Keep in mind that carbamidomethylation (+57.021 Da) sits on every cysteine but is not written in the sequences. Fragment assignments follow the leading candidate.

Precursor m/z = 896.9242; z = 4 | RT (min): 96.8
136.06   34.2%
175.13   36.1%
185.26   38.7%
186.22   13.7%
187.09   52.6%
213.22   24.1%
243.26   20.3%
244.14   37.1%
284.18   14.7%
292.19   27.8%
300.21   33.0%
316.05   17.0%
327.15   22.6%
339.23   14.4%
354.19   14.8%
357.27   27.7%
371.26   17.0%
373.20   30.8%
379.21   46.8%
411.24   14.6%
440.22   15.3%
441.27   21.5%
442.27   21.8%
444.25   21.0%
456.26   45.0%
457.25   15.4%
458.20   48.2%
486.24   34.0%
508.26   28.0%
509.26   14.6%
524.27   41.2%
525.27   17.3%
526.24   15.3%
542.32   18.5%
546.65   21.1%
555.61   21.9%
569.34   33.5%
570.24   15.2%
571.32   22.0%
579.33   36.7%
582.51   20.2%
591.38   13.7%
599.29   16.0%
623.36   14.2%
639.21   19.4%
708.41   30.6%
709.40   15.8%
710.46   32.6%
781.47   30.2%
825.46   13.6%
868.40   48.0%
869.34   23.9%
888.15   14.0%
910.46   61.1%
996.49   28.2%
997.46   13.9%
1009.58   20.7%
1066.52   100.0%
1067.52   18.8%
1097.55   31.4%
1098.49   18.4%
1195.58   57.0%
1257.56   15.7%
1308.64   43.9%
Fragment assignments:
- y1, 175.13
- y3, 379.21
- y4, 508.26
- y5, 579.33
- y6, 708.41
- y7, 868.40
- y8, 996.49
- y9, 1097.55
- y10, 1257.56
- b2, 213.22
- b3, 327.15
- b4, 456.26
- b5, 569.34
- b10, 1009.58
- b12++, 591.38
- a2, 185.26
- Y immonium, 136.06
- b4 iso1, 457.25
- b5 iso1, 570.24
- y6 iso1, 709.40
- y7 iso1, 869.34
- y8 iso1, 997.46
- y9 iso1, 1098.49
Match: IVNEISPAANTALEGLYQSGDALCTQCEAEGFR
ID confidence: good, 90%
Modifications: only the fixed ones
Theoretical neutral mass: 3583.6559 Da
Precursor error: +3.3 ppm
Matched intensity: 36%
Order not fixed by the main ion series: I1-V2, S6-N10, T11-A12, L13-L23, G31-F32

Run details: The sample is from Salmonella phage SPN3US. Sample conditions: material: cells; medium: M9CA medium with glucose. Proteolysis: trypsin. Acquisition was done on Orbitrap Fusion Lumos. Fragment tolerance: 0.5 m/z.